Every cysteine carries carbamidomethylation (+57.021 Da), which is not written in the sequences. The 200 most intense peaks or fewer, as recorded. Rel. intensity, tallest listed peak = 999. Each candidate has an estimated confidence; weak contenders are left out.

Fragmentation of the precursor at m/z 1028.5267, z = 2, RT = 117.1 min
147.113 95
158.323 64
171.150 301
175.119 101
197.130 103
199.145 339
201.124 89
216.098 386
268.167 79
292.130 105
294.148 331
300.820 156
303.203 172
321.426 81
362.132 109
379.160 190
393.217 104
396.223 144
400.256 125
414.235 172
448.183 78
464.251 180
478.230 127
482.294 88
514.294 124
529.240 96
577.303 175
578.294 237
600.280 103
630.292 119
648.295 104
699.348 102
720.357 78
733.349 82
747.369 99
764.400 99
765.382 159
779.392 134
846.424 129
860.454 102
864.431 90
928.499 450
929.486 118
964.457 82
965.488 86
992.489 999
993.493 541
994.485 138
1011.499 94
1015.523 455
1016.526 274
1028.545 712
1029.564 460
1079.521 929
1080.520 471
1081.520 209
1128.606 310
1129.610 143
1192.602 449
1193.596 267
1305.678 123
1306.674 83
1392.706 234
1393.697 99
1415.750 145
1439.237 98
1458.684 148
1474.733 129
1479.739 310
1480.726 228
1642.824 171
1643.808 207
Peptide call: VVSQYSSLLSPMSVNAVM[+15.9949]K (99%)
Mods: oxidation on M18
Error: +0.4 ppm
Share of listed intensity explained: 68%
Bonds covered: 14 of 18
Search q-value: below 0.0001
Species: Rattus norvegicus
Precursor neutral mass: 2055.039 Da
Residues whose order the peaks leave open: S3-Q4, P11-M12, S13-V14
Labelled peaks:
  992.49 y9
  1079.52 y10
  993.49 y9 M+1
  1080.52 y10 M+1
  1015.52 y10-CH4SO
  1192.60 y11
  216.10 internal SQ
  199.15 b2
  294.15 y2
  1128.61 y11-CH4SO
  1479.74 y14
  171.15 a2
  1016.53 y10-CH4SO M+1
  1193.60 y11 M+1
  578.29 y5
  1392.71 y13
  1081.52 y10 M+2
  379.16 internal SQY
  464.25 y4
  577.30 b5
  414.24 b4
  1642.82 y15
  1415.75 y14-CH4SO
  396.22 b4-H2O
  1129.61 y11-CH4SO M+1
  846.42 b8-H2O
  478.23 internal VSQY
  400.26 y4-CH4SO
  514.29 y5-CH4SO
  1305.68 y12
  292.13 internal QY
  393.22 y3
  600.28 internal PMSVNA
  1393.70 y13 M+1
  764.40 y7
  747.37 y7-NH3
  529.24 internal PMSVN
  147.11 y1
  864.43 b8
  201.12 internal SL
  1306.67 y12 M+1
  733.35 b7-H2O
  268.17 b3-H2O

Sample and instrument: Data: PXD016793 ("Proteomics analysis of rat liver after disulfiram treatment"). Sample: Rattus norvegicus. Sample details: strain: Sprague-Dawley; material: liver; treatment: disulfiram; dose: 100 mg/kg body weight; medium: standard diet; time: 12 weeks. Protease: trypsin. These are HCD spectra acquired on Q Exactive.